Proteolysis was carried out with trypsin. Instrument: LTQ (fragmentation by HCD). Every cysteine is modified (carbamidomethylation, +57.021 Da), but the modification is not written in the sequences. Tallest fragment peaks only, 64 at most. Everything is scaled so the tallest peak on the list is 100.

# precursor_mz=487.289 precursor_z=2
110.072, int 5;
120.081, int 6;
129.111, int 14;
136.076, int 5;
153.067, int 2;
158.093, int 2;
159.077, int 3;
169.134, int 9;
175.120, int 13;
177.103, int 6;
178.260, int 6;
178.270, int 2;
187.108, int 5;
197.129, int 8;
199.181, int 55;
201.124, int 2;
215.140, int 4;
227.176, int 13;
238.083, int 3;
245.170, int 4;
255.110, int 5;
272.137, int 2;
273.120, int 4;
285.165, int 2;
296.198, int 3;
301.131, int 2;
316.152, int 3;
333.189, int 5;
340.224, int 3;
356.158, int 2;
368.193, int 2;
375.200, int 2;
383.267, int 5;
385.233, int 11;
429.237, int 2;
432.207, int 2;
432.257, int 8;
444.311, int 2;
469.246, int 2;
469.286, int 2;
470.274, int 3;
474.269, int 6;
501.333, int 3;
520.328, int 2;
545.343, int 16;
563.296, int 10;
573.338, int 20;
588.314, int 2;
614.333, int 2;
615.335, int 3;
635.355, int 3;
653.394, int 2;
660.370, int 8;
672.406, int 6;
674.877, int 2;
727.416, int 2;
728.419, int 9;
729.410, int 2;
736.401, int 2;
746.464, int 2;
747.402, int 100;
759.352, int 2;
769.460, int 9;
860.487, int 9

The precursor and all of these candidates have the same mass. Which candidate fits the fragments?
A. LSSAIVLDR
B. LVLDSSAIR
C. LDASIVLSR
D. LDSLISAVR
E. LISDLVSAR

Which one? E, LISDLVSAR. b and y ions with a match: 3 for A, 3 for B, 2 for C, 6 for D and 10 for E.

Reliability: firm
Fragment annotation:
- y_1, 175.12
- y_3, 333.19
- y_4, 432.26
- y_5, 545.34
- y_6, 660.37
- y_7, 747.40
- y_8, 860.49
- b_2, 227.18
- b_4, 429.24
- b_7, 728.42
- y_1-NH3, 158.09
- b_3-H2O, 296.20
- a_2, 199.18
- int SA, 159.08
- int VS, 187.11
- int IS, 201.12
- int ISD, 316.15
Likely also present: GFPVVVAER, charge 2, m/z 487.28; its peaks: y_3 375.20, y_4 474.27, y_5 573.34, y_6 672.41, y_7 769.46